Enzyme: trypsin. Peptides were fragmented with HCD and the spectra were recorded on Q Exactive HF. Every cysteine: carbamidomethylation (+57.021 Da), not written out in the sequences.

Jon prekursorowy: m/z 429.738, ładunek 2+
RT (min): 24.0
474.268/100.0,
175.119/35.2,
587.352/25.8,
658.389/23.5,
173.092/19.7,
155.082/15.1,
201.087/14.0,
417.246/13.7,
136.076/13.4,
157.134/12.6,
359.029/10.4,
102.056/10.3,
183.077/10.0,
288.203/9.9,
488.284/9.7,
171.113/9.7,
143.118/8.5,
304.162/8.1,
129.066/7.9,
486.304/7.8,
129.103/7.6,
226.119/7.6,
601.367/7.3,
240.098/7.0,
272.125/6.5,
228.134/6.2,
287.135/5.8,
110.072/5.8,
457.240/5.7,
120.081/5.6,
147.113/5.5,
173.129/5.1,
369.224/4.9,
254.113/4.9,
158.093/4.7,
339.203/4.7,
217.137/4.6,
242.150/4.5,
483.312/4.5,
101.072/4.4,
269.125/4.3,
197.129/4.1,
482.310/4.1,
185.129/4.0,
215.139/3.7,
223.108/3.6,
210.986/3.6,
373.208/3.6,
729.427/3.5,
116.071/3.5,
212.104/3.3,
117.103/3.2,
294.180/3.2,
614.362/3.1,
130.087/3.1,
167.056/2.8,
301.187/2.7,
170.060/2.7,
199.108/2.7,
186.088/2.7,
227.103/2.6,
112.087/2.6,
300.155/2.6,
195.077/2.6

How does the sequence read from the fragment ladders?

Precursor (2+) at m/z 429.738: neutral mass 857.461 Da.

We read the y series from the C-terminus, starting from water plus a proton (19.018):
y1 147.113: +128.095 = K
y(n) 474.268: +327.155 = residues left unassigned
y(n) 587.352: +113.084 = L/I
y(n) 658.389: +71.037 = A
y(n) 729.427: +71.038 = A
MH+ exceeds the last y ion by 129.04, corresponding to E

From a start of one proton (1.007), the b ions read from the N-terminal end:
b2 201.087: +200.080 = a gap, perhaps A + E
b3 272.125: +71.038 = A

Result: EAAL[gap 327.155]K, incomplete where a mass is shown. L is written for L/I.

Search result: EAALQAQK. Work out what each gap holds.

- QAQ: calculated 327.154, observed 327.155
The whole peptide comes to 857.461 Da, against 857.461 measured.

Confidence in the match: 0.95
Identified fragments: 101.072 imm. Q, 102.056 a1, 129.103 y1-H2O, 130.087 y1-NH3, 147.113 y1, 157.134 internal-AL-CO, 173.092 a2, 183.077 b2-H2O, 185.129 internal-AL, 201.087 b2, 242.150 internal-LQ, 254.113 b3-H2O, 272.125 b3, 294.180 y5²⁺, 457.240 y4-NH3, 474.268 y4, 587.352 y5, 658.389 y6, 729.427 y7